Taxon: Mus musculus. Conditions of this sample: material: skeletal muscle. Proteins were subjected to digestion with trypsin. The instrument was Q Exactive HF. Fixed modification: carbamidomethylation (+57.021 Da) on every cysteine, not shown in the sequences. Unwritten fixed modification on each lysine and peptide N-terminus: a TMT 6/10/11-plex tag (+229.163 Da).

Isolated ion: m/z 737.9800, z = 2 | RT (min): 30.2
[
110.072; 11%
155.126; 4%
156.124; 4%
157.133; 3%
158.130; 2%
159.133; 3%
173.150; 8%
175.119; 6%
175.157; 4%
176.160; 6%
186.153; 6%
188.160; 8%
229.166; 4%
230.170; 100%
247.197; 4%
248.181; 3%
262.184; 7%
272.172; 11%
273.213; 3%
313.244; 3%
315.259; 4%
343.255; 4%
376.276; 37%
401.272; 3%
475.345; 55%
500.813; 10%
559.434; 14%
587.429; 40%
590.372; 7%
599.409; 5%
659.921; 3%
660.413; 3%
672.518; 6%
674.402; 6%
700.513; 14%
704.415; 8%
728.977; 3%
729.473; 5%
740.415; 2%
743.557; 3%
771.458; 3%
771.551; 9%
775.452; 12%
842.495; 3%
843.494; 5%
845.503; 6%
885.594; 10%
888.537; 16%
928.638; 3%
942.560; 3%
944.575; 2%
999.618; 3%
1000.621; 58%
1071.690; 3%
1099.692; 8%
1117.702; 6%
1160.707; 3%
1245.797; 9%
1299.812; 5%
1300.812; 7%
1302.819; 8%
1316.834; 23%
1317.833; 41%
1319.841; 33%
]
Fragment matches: 376.276 is y(1) +K; 475.345 is y(2) +V; 590.372 is y(3) +D; 704.415 is y(4) +N; 775.452 is y(5) +A; 888.537 is y(6) +L; 587.429 is b(1) +K; 700.513 is b(2) +L; 771.551 is b(3) +A; 885.594 is b(4) +N; 1000.621 is b(5) +D; 500.813 is b(5)++; 1099.692 is b(6) +V; 559.434 is a(1); 672.518 is a(2); 743.557 is a(3); 1071.690 is a(6); 728.977 is precursor-H2O++; 729.473 is precursor-NH3++; 230.170 is tag ion
Best hit: KLANDVK
Conf.: 0.90
Alternatives: nothing close
Modifications: only the fixed ones; Elemental formula: C58[13C]12H122N13[15N]3O17; Calculated mass: 1473.9487 Da; Precursor mass error: -2.2 ppm; Share of listed intensity explained: 59%; Bonds covered: 6 of 6; Protein: Laminin subunit alpha-2 (Lama2, Q60675); Location: 1979-1985; Organism: Mus musculus; Measured neutral mass: 1473.945 Da; Order not fixed by the main ion series: none